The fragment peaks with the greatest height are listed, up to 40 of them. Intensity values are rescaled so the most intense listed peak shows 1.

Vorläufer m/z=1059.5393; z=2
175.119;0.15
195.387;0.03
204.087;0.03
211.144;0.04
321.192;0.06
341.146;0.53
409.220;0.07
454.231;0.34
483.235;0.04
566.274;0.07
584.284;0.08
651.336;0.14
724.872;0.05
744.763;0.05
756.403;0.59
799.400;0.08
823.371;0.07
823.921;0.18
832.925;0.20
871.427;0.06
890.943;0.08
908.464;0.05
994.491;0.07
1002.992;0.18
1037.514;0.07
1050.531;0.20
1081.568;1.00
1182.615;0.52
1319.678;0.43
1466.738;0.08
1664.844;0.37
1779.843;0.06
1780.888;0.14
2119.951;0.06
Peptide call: LPQDPTFHTPLDLYAYAR, high
Mods: none | Molecular formula: C99H144N24O28 | Calculated mass: 2117.0582 Da | Precursor error: +2.8 ppm | Backbone bonds with an ion: 11 of 17 | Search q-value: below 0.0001 | Source protein: Galectin-3-binding protein (Lgals3bp, Q07797) | Residues: 251-268 | Organism: Mus musculus | Observed mass: 2117.064 Da
Labelled peaks: y9 at 1081.568, y6 at 756.403, internal-PQD at 341.146, y10 at 1182.615, y11 at 1319.678, y14 at 1664.844, b4 at 454.231, precursor-H2O^2+ at 1050.531, y14^2+ at 832.925, y14-H2O^2+ at 823.921, y17^2+ at 1002.992, y1 at 175.119, y11-H2O^2+ at 651.336, b7 at 799.400, y12 at 1466.738, internal-PTFHT at 584.284, y3 at 409.220, b9 at 1037.514, b3-H2O at 321.192, y7 at 871.427, y12-H2O^2+ at 724.872, internal-PTFH at 483.235, b2 at 211.144

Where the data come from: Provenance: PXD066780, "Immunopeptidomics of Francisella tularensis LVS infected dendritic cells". Take into account that no protease digestion was applied to these peptides. Analysis was carried out on Q Exactive.